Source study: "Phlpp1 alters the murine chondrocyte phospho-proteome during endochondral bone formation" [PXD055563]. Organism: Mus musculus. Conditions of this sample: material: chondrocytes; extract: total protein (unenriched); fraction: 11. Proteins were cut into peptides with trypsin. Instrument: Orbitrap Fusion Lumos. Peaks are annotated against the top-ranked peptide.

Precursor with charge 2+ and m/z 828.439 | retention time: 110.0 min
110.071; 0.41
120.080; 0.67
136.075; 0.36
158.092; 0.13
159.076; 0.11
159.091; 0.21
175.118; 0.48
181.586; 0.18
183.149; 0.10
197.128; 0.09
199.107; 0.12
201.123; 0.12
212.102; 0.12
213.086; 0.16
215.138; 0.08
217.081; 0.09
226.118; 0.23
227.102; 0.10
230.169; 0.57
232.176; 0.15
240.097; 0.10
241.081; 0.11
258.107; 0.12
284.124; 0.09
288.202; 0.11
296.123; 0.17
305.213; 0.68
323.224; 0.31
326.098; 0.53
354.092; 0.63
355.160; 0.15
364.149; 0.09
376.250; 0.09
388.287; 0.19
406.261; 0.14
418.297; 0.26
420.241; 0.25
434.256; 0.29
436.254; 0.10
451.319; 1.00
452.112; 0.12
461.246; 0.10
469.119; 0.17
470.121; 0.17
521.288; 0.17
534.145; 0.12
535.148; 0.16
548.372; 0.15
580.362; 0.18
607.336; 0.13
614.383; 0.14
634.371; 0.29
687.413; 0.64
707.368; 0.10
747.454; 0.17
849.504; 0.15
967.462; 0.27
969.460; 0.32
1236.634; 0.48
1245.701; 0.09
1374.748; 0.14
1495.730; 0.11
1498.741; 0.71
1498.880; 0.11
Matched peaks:
- 175.118: y1
- 461.246: y4
- 687.413: y6
- 1236.634: y10
- 420.241: b1
- 707.368: b3
- 969.460: b5
- 158.092: y1-NH3
- 364.149: TFD internal
- 120.080: immonium F
- 159.091: immonium W
- 305.213: whole tag
Proposed sequence: (tmtpro)-DWTFDLLTGQR (confidence 0.98)
PTMs: a TMTpro tag on the N-terminus
Formula: C69[13C]7H115N17[15N]2O22
Bonds covered: 5 of 10
Order not fixed by the main ion series: W2-T3, F4-D5, T8-Q10